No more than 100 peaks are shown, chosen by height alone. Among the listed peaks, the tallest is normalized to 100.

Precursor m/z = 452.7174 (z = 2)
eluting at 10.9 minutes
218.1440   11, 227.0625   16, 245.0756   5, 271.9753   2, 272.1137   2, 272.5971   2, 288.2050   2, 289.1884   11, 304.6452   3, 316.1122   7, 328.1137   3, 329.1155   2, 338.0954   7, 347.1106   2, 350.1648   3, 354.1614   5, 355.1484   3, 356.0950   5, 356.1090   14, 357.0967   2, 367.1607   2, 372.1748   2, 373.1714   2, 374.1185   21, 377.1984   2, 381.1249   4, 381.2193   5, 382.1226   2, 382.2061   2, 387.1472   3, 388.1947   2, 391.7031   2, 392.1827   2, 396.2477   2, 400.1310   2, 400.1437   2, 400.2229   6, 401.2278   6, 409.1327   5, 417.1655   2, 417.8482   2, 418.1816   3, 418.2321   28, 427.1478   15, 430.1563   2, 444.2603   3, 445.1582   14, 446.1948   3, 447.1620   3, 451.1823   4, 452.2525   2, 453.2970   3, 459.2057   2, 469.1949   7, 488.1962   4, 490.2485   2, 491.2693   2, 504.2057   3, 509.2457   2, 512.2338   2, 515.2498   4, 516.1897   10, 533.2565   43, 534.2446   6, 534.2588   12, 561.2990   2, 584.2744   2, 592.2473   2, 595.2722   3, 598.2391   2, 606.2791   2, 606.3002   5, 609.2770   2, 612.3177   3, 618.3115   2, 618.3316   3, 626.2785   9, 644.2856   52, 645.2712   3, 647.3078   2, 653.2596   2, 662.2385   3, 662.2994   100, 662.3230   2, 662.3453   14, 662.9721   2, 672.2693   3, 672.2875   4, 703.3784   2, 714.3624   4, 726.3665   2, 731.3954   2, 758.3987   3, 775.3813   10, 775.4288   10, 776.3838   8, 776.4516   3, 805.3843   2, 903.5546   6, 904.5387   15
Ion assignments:
289.19: y3 +AAK
418.23: y4 +E
533.26: y5 +D
662.30: y6 +E
775.38: y7 +L
388.19: y7++
372.17: b3 +ELE
400.22: y4-H2O
515.25: y5-H2O
644.29: y6-H2O
645.27: y6-NH3
354.16: b3-H2O
469.19: b4-H2O
598.24: b5-H2O
245.08: ED internal
316.11: DEA internal
356.11: EDE-H2O internal
374.12: EDE internal
445.16: EDEA internal
534.26: y5 M+1
776.38: y7 M+1
Ranking:
* ELEDEAAK | 99%
Modified residues: none; Formula: C37H61N9O17; Calculated monoisotopic mass: 903.4185 Da; Precursor mass error: +1.9 ppm; Intensity explained: 55%; Cleavages seen: 5 of 7; Protein: Inositol ABC transporter, periplasmic inositol-binding protein IbpA (ibpA, A0A0H3C834); Residues: 58-65

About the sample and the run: Organism of origin: Caulobacter vibrioides NA1000. The sample: strain: NA1000; medium: PYE. The proteins had been digested by trypsin. Tandem mass spectra were obtained on timsTOF Pro.